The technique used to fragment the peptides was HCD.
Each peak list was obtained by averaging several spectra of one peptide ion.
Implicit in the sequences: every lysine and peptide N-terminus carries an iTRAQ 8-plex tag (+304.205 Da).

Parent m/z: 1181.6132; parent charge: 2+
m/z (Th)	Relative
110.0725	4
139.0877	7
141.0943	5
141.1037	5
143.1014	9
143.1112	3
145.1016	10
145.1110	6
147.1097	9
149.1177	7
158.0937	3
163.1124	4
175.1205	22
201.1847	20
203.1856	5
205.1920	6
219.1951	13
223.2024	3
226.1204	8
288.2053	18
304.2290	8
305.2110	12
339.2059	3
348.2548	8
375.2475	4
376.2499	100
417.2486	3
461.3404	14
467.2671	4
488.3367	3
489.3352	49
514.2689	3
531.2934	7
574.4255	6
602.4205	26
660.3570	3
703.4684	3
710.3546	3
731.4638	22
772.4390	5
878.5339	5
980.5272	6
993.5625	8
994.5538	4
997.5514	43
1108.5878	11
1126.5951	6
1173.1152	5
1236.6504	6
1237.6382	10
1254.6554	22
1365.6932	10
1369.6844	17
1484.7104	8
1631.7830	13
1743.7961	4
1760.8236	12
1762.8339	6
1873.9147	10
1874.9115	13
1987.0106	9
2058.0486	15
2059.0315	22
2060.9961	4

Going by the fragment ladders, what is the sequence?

The neutral mass of the precursor (m/z 1181.6132, 2+) is 2361.212 Da.

Take water plus a proton (19.018) as the start and read the y series from the C-terminus:
y1 175.1205: +156.1027 = R
y2 288.2053: +113.0848 = L/I
y3 417.2486: +129.0433 = E
y4 531.2934: +114.0448 = N
y6 772.4390: +241.1456 = a gap, perhaps L/I + Q
y8 997.5514: +225.1124 = a gap, perhaps P + Q
y9 1126.5951: +129.0437 = E
y10 1254.6554: +128.0603 = Q
y11 1369.6844: +115.0290 = D
y12 1484.7104: +115.0260 = D
y13 1631.7830: +147.0726 = F
y14 1760.8236: +129.0406 = E
y15 1873.9147: +113.0911 = L/I
y16 1987.0106: +113.0959 = L/I
Step from the final y ion to the whole peptide (MH+): 375.21 = A with the terminal +304.21

b series, N-terminal end first, starting from the mass of a proton (1.007):
b1 376.2499: +375.2426 = A with the terminal +304.21
b2 489.3352: +113.0853 = L/I
b3 602.4205: +113.0853 = L/I
b4 731.4638: +129.0433 = E
b5 878.5339: +147.0701 = F
b6 993.5625: +115.0286 = D
b7 1108.5878: +115.0253 = D
b8 1236.6504: +128.0626 = Q
b9 1365.6932: +129.0428 = E

Reading, N- to C-terminus: ALLEFDDQE[gap 225.1124][gap 241.1456]NELR (unresolved stretches are given as masses). L stands for leucine or isoleucine, which have the same mass.

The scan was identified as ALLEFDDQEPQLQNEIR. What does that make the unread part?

225.1124 = PQ (calculated 225.111)
241.1456 = LQ (calculated 241.143)
Its calculated mass is 2361.212 Da, and the precursor gives 2361.212.

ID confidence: 0.99
Peaks accounted for: 376.2499 [b1]; 489.3352 [b2]; 997.5514 [y8]; 602.4205 [b3]; 175.1205 [y1]; 1254.6554 [y10]; 731.4638 [b4]; 288.2053 [y2]; 1369.6844 [y11]; 461.3404 [a2]; 1631.7830 [y13]; 1874.9115 [y15 isotope]; 1760.8236 [y14]; 305.2110 [intact tag]; 1108.5878 [b7]; 1365.6932 [b9]; 1237.6382 [y10-NH3]; 1873.9147 [y15]; 1987.0106 [y16]; 348.2548 [a1]; 226.1204 [internal PQ]; 993.5625 [b6]; 1484.7104 [y12]; 531.2934 [y4]; 574.4255 [a3]; 1236.6504 [b8]; 980.5272 [y8-NH3]; 1126.5951 [y9]; 878.5339 [b5]; 772.4390 [y6]; 1173.1152 [parent-NH3(2+)]; 994.5538 [b6 isotope]; 1743.7961 [y14-NH3]; 467.2671 [internal PQLQ]; 710.3546 [internal PQLQNE]; 339.2059 [internal PQL]; 158.0937 [y1-NH3]; 703.4684 [a4]; 514.2689 [y4-NH3]; 417.2486 [y3]